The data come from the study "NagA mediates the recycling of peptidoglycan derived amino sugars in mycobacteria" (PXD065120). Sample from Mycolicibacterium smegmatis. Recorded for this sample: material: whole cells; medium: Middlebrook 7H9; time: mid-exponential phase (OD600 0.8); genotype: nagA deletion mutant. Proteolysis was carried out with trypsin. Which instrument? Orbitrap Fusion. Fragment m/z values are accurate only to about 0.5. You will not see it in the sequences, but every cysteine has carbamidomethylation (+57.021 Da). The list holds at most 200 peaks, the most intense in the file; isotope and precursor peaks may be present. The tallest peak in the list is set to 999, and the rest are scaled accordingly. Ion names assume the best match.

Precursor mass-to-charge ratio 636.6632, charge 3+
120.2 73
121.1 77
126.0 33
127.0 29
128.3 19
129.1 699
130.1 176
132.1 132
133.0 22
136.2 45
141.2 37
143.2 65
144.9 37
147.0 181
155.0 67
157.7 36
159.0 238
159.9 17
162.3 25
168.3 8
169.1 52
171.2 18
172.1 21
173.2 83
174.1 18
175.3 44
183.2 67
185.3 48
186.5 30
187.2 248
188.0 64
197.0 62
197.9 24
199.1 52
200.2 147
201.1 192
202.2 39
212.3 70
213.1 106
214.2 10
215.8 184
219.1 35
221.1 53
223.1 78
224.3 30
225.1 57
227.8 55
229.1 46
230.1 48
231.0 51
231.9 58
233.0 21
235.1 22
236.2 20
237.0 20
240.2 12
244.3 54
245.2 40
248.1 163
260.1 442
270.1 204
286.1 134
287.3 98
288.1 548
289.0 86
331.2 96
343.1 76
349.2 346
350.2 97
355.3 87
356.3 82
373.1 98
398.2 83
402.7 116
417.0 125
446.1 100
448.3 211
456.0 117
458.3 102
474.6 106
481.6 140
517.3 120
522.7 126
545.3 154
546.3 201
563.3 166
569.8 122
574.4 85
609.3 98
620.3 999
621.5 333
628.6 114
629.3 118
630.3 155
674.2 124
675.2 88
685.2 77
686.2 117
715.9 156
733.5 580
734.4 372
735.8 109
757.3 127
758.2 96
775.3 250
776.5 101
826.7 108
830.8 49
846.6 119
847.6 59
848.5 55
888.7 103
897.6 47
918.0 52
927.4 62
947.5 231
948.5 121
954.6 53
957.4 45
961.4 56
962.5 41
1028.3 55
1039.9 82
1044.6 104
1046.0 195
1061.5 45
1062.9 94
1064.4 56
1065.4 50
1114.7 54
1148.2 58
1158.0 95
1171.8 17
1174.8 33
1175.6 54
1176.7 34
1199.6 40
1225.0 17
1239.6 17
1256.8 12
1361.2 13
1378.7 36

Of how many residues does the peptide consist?
The peptide has 17 residues.

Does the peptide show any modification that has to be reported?
None.

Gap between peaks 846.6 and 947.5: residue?
That is a gap of 100.9, so it matches threonine (T) (residue mass 101.0).

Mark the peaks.
y6 620.3; y1-H2O 129.1; y7 733.5; b2 288.1; a2 260.1; y3 349.2; y6+i 621.5; imm W 159.0; y9 947.5; y4 448.3; b2-H2O 270.1; y5-NH3 546.3; y1 147.0; y5 563.3; y2 248.1; y5-H2O 545.3; b9-H2O²⁺ 522.7; b7²⁺ 417.0; y9+i 948.5; y8 846.6; y9²⁺ 474.6; y3+i 350.2; y3-H2O 331.2; b3-H2O 398.2; imm F 120.2; y8+i 847.6; b8 961.4; b10 1175.6; y2-H2O 230.1; b8+i 962.5; y13-NH3 1378.7; b10+i 1176.7

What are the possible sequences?
#1 TWKPGDFETLLGDVTTK, very high, 99%

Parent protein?
Beta-lactamase-like protein (MSMEI_3721, I7FFF0), residues 235 to 251; number of other genes with the same peptide: 1.

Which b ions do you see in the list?
b2, b7, b8 and b10.

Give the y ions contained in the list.
y1, y2, y3, y4, y5, y6, y7, y8 and y9.